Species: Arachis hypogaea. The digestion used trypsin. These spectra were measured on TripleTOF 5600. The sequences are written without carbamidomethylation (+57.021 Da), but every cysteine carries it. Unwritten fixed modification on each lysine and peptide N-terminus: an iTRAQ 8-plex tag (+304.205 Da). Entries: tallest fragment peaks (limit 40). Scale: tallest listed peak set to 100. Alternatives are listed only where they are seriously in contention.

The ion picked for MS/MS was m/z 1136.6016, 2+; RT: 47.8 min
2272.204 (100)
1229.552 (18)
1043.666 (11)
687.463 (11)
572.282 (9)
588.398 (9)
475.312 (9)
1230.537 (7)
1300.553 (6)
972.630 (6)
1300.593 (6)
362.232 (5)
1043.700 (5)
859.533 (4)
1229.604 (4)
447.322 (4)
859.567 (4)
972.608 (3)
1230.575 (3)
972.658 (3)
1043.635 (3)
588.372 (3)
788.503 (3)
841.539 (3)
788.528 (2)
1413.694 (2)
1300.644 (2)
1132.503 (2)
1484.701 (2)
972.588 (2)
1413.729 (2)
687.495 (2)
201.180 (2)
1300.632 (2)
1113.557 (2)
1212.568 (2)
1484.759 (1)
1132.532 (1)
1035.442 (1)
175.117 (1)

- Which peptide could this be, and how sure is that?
    GLLVTAIAPPGSGFDFYSR, probability 99%

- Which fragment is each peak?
  175.117 y1; 362.232 b1; 447.322 a2; 475.312 b2; 572.282 y4; 588.398 b3; 687.463 b4; 788.528 b5; 841.539 b6-18; 859.567 b6; 972.630 b7; 1035.442 y9; 1043.666 b8; 1132.503 y10; 1229.552 y11; 1300.593 y12; 1413.694 y13; 1484.701 y14; 2272.204 parent

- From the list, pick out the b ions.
  b1, b2, b3, b4, b5, b6, b7 and b8.

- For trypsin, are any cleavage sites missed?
  Zero missed sites.

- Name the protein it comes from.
  Isomerase (Ahy_A02g006096, A0A445E971), residues 489 to 507; it is shared, with other genes numbering 1.

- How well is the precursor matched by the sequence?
  The m/z calculates to 1136.6176, so the error is -14.1 ppm.